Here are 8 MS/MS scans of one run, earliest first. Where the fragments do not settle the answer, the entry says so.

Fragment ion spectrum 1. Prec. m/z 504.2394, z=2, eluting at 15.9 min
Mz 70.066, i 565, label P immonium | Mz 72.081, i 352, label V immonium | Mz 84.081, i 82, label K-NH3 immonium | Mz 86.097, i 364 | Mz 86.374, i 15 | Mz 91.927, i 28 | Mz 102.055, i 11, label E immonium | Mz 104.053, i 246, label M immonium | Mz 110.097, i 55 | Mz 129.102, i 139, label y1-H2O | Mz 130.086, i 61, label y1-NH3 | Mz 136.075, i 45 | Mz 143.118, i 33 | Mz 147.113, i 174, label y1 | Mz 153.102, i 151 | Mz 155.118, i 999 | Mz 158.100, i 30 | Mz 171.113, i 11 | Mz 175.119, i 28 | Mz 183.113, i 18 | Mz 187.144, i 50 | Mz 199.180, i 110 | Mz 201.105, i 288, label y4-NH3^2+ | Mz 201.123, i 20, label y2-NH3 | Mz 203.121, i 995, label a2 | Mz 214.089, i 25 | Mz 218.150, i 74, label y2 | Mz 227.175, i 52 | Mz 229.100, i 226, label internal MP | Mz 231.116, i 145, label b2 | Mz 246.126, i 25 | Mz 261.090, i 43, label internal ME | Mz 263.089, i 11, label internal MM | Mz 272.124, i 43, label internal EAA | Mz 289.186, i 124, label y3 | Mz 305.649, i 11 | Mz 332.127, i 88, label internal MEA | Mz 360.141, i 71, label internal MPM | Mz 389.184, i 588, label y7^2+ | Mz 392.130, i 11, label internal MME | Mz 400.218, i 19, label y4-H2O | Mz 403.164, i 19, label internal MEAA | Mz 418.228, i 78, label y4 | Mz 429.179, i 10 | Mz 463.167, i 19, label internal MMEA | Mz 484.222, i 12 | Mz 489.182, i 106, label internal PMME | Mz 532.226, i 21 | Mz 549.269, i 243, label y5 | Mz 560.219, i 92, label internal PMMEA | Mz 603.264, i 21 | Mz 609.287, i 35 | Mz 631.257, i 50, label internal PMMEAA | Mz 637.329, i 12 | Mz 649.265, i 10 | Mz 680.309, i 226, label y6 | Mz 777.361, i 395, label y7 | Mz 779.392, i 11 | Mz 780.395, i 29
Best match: VMPMMEAAK (confident)
Theoretical neutral mass: 1006.4650 Da
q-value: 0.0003
Neutral mass: 1006.464 Da

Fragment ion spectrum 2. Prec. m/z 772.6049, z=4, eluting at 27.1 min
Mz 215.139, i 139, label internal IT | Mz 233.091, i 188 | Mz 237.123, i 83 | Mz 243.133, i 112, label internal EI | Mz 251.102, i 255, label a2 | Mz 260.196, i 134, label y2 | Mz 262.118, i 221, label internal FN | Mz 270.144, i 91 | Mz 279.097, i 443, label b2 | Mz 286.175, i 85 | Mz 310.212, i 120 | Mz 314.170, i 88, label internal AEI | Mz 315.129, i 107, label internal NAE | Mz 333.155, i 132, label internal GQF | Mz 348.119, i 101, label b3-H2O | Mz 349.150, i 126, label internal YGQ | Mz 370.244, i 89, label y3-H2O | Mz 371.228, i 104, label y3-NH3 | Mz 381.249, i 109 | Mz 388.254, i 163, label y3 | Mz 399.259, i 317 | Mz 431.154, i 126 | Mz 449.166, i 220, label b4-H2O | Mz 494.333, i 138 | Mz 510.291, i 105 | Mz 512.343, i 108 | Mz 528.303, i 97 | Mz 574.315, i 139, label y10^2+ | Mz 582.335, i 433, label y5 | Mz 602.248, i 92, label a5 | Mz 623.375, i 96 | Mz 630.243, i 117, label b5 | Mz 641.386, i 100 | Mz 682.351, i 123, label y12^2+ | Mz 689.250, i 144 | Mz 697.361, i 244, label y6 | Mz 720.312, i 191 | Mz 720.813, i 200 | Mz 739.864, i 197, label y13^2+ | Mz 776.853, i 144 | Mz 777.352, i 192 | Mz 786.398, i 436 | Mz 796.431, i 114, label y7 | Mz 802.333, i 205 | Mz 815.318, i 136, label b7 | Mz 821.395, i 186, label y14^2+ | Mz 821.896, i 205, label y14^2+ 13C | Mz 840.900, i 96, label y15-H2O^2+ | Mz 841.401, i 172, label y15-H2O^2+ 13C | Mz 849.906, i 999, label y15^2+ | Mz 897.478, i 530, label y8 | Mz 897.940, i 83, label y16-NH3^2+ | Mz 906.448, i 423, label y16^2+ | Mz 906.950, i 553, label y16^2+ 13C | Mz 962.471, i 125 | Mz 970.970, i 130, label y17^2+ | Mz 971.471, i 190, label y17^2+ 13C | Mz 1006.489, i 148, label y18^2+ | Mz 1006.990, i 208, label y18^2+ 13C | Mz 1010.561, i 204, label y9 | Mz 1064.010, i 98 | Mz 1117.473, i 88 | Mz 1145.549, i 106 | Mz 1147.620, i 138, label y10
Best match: YDSTYGQFNAEIGYDTDHITVDGHQIK (confident)
Theoretical neutral mass: 3086.3894 Da
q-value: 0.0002
Neutral mass: 3086.390 Da

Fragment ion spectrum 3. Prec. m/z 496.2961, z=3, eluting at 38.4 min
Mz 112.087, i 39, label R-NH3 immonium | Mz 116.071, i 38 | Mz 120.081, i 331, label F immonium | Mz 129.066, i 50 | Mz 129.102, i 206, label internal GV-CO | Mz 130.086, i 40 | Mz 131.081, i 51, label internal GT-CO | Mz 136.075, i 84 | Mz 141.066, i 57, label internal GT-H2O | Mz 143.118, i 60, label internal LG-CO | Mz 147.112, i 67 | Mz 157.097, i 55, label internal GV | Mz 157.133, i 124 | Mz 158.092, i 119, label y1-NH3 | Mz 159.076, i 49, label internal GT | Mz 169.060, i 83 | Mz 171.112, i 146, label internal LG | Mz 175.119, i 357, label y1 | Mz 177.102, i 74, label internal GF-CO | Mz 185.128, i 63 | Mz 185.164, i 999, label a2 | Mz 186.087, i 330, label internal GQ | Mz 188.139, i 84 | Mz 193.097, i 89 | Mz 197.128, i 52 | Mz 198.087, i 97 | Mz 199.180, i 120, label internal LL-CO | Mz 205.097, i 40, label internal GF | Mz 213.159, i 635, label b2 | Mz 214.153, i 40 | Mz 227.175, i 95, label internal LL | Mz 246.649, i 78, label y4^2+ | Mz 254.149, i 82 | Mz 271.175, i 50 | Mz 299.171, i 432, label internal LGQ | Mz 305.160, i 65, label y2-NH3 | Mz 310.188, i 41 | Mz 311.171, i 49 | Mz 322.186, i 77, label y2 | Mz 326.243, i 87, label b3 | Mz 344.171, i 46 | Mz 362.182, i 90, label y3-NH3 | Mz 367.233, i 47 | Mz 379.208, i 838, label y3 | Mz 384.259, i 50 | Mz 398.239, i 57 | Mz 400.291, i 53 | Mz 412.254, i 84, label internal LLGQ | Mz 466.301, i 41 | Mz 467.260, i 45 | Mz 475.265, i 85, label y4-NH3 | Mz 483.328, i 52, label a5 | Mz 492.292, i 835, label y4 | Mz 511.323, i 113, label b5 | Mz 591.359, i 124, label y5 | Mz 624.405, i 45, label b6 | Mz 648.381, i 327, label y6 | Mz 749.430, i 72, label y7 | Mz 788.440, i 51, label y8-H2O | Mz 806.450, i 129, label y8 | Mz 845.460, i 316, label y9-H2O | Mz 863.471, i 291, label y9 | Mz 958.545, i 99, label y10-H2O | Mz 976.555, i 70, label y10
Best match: VLLGQIGGTGVLGFR (confident)
Theoretical neutral mass: 1485.8667 Da
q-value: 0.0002
Neutral mass: 1485.866 Da

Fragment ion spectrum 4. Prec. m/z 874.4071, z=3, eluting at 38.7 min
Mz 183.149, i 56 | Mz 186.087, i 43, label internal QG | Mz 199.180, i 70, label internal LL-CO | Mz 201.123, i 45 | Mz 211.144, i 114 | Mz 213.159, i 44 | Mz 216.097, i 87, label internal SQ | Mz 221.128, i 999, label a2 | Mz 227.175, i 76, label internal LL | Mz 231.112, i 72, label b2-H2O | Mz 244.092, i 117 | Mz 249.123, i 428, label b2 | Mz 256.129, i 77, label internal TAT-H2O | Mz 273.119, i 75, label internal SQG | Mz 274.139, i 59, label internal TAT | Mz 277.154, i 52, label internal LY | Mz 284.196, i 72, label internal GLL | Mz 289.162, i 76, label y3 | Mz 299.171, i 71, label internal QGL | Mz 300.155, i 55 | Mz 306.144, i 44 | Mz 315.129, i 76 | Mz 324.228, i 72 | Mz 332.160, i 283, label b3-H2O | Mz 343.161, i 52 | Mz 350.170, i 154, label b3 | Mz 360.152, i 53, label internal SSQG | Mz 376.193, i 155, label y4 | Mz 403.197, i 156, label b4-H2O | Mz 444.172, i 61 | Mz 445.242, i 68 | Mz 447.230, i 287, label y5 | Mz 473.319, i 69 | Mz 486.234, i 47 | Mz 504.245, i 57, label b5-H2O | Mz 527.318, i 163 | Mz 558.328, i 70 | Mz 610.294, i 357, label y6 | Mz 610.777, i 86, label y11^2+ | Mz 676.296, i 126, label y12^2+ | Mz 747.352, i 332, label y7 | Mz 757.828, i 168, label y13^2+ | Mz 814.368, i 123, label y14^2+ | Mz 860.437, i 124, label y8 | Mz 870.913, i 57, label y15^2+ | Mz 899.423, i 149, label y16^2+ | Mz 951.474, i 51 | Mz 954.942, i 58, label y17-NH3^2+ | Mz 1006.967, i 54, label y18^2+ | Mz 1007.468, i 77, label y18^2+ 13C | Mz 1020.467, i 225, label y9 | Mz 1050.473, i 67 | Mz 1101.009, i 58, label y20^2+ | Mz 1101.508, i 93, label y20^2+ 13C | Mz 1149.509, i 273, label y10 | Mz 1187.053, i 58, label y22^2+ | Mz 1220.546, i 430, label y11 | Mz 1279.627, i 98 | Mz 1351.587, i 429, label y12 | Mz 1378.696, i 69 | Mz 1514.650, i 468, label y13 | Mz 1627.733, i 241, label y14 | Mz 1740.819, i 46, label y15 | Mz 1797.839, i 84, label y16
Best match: TFTATSSQGLLYMAEC(cam)LHYASGGR (confident)
Theoretical neutral mass: 2620.2050 Da
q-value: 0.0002
Neutral mass: 2620.199 Da

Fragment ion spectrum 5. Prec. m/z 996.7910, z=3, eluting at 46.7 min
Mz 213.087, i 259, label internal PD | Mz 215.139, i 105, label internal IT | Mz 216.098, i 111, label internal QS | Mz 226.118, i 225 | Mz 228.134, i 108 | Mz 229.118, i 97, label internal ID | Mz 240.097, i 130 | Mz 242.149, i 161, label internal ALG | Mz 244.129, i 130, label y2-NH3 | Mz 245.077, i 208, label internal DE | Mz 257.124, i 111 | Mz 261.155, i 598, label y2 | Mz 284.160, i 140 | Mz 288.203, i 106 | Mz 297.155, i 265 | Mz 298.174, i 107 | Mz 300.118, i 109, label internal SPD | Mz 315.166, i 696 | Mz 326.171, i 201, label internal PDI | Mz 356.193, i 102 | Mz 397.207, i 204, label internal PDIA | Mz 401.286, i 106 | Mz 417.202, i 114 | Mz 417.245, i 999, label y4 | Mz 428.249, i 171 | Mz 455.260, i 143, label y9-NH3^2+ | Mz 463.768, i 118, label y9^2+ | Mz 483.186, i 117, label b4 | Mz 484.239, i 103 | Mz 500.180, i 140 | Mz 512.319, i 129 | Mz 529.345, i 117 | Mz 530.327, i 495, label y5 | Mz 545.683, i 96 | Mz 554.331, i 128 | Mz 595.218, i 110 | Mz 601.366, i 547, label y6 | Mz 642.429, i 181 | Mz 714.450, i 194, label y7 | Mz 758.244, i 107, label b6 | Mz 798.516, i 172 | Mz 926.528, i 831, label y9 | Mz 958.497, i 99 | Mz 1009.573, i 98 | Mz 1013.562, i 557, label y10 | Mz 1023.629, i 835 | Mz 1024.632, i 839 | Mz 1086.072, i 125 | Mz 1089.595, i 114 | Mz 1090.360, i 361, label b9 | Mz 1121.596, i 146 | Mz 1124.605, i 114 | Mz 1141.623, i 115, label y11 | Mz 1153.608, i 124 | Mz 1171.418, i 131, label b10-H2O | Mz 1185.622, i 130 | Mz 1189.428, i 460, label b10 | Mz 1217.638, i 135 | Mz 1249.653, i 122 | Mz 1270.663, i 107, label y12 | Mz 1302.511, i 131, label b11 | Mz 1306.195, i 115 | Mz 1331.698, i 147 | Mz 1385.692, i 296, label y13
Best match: YGFDC(cam)DTC(cam)AVITSIDEQSPDIALGVNK (confident)
Theoretical neutral mass: 2987.3529 Da
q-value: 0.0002
Neutral mass: 2987.351 Da

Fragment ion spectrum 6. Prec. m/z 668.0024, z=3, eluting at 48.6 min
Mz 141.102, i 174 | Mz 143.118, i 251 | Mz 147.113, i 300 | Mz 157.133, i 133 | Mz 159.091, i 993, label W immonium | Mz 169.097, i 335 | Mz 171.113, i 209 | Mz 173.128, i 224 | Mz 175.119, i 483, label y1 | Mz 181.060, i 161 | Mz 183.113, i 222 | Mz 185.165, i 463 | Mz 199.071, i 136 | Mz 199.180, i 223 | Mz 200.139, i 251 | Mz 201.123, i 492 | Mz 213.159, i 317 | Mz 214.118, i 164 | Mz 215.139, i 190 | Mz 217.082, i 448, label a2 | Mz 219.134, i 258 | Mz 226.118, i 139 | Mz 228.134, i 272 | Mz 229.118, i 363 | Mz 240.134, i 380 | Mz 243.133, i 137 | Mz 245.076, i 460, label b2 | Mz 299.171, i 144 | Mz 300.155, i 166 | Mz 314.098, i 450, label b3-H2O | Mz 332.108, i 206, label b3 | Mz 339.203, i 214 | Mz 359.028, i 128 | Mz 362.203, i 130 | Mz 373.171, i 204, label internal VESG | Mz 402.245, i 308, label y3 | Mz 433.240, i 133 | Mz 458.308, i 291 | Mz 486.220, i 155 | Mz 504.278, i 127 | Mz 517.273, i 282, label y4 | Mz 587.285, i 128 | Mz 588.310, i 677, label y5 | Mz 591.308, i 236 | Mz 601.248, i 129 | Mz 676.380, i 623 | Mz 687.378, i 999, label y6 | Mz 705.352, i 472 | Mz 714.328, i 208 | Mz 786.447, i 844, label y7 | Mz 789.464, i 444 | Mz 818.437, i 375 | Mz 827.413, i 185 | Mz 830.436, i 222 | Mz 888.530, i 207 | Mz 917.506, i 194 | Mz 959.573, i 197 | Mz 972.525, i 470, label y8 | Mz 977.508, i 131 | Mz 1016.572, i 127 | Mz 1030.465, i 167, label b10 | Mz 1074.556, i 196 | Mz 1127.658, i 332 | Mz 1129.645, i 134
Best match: DESVESGVNLWVVADNIR (confident)
Theoretical neutral mass: 2000.9803 Da
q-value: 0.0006
Neutral mass: 2000.985 Da

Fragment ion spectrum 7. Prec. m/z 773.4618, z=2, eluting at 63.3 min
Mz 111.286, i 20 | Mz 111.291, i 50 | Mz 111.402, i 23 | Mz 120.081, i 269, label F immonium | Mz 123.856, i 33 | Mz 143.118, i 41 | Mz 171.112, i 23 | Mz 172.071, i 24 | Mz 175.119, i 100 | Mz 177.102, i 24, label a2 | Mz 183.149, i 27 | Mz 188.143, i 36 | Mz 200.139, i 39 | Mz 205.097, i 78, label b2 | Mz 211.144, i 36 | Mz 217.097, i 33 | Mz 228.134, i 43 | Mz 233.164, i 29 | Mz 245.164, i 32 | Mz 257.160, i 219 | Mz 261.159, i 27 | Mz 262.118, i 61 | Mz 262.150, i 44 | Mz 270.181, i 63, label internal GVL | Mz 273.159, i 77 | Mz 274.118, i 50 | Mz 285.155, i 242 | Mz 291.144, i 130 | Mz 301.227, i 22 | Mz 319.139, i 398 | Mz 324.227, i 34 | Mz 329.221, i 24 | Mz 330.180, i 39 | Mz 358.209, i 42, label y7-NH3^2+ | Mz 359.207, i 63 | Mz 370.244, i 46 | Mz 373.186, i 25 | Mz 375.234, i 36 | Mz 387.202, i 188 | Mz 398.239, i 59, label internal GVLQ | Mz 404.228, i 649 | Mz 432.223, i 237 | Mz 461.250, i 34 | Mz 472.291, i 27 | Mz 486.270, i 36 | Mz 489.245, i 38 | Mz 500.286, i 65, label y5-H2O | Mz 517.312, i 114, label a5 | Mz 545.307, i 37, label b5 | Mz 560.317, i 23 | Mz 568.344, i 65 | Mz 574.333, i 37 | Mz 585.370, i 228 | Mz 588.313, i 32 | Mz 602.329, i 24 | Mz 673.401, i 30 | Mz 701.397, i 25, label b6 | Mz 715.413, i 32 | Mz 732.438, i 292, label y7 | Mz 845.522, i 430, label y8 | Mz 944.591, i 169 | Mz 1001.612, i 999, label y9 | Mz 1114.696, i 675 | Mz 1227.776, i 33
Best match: FGVLQRLTLADKGK (likely) / FGVQLRLTLADKGK (unlikely)
Neutral mass: 1544.909 Da

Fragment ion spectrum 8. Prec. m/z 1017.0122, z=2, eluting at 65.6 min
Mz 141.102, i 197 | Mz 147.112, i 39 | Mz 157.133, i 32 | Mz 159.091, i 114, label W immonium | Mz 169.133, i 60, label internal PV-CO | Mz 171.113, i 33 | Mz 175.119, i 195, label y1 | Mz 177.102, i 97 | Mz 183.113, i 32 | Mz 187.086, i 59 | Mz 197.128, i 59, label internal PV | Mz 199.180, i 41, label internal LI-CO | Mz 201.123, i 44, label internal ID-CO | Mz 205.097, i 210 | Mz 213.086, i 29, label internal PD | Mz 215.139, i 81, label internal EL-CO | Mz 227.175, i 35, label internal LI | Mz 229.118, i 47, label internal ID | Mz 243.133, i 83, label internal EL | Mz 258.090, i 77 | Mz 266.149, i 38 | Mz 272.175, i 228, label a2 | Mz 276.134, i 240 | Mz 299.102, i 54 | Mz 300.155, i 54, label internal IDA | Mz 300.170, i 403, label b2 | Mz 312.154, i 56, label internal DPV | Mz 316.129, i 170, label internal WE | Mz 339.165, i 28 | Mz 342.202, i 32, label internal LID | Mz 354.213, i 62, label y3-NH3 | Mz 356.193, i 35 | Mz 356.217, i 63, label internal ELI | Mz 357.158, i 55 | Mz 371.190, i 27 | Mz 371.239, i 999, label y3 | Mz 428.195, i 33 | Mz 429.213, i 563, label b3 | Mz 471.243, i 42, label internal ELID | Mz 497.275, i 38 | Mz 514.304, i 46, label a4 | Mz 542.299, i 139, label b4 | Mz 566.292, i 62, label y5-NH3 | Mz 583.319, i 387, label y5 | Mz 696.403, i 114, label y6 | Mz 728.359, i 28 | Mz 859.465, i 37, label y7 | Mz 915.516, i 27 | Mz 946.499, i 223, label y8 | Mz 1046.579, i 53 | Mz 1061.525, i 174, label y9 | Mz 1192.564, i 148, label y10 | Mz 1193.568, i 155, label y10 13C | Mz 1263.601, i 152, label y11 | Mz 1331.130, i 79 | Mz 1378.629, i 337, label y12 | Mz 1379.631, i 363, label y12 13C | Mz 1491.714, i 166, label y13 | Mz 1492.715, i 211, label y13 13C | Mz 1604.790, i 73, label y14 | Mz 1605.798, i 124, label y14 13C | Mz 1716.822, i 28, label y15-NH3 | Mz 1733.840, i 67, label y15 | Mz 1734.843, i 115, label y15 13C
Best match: IWELIDAMDSYIPDPVR (probable)
Theoretical neutral mass: 2031.9976 Da
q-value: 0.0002
Neutral mass: 2032.010 Da

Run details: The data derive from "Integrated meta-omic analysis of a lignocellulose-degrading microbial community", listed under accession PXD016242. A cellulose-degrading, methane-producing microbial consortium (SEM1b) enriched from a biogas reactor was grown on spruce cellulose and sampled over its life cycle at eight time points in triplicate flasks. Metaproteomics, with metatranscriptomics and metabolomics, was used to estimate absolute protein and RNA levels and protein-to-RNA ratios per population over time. Digestion of the proteins employed trypsin. MS2 spectra: HCD, acquired on Q Exactive.